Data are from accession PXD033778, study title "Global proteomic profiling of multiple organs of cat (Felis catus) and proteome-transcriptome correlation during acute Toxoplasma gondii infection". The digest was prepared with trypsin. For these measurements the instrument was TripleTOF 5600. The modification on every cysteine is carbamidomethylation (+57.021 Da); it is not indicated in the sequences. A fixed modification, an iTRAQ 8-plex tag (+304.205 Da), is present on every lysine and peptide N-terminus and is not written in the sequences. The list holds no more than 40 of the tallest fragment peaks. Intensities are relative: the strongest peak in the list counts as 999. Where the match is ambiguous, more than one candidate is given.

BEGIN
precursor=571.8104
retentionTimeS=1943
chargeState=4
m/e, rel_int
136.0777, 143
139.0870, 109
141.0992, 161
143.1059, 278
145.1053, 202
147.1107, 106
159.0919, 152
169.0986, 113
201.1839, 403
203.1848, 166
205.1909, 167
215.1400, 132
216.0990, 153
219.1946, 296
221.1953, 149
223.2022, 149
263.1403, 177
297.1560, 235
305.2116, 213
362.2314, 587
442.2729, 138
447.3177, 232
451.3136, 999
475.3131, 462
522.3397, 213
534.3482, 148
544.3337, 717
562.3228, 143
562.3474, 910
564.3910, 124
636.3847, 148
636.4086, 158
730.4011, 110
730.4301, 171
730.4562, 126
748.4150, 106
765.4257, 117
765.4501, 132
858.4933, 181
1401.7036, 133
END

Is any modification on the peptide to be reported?
Negative.

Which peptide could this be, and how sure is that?
GLSPAQADSQFLENAK
Match confidence: near certain, 99%

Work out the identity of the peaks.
[(297.1560, "internal PAQ"), (305.2116, "cleaved tag"), (362.2314, "b1"), (447.3177, "a2"), (451.3136, "y1"), (475.3131, "b2"), (534.3482, "a3"), (544.3337, "b3-H2O"), (562.3474, "b3"), (636.4086, "y3"), (730.4301, "b5"), (748.4150, "y4-NH3"), (765.4501, "y4"), (858.4933, "b6")]